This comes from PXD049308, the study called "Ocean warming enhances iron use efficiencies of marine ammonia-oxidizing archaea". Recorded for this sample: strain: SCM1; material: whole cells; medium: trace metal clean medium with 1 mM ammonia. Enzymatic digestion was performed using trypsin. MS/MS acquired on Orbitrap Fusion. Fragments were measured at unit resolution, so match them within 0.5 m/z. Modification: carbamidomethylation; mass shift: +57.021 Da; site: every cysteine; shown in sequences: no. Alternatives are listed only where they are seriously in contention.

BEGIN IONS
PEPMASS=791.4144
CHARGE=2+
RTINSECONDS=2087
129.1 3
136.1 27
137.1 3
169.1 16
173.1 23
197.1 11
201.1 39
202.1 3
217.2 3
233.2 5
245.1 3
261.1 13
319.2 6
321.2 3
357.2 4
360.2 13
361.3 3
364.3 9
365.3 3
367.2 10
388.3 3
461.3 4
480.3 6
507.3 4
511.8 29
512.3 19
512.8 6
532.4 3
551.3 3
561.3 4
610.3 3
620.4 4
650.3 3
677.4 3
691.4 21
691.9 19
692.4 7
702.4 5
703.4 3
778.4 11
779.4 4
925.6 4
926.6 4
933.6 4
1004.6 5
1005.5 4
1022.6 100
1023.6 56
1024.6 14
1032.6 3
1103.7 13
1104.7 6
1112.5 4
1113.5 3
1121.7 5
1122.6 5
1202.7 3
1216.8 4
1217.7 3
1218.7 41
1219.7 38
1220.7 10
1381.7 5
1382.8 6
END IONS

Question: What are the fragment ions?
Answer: 321.2 is y3 +SSK; 507.3 is y5 +AD; 620.4 is y6 +I; 778.4 is y8 +GT; 925.6 is y9 +F; 1022.6 is y10 +P; 511.8 is y10(2+); 1121.7 is y11 +V; 561.3 is y11(2+); 1218.7 is y12 +P; 1381.7 is y13 +Y; 691.4 is y13(2+); 201.1 is b2 +TV; 364.3 is b3 +Y; 461.3 is b4 +P; 129.1 is y1-H2O; 217.2 is y2-NH3; 1004.6 is y10-H2O; 1103.7 is y11-H2O; 173.1 is a2; 532.4 is a5; 136.1 is imm(Y); 365.3 is b3 M+1; 779.4 is y8 M+1; 1023.6 is y10 M+1; 1219.7 is y12 M+1

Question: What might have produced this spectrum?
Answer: TVYPVPFGTIADSSK, probability 0.99

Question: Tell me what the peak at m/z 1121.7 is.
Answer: The annotation at m/z 1121.7 is y11, which stands for the last 11 residues (VPFGTIADSSK), charge 1+.

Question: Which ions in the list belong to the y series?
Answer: y3, y5, y6, y8, y9, y10, y11, y12 and y13.

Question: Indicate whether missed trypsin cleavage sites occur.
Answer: Missed sites: 0.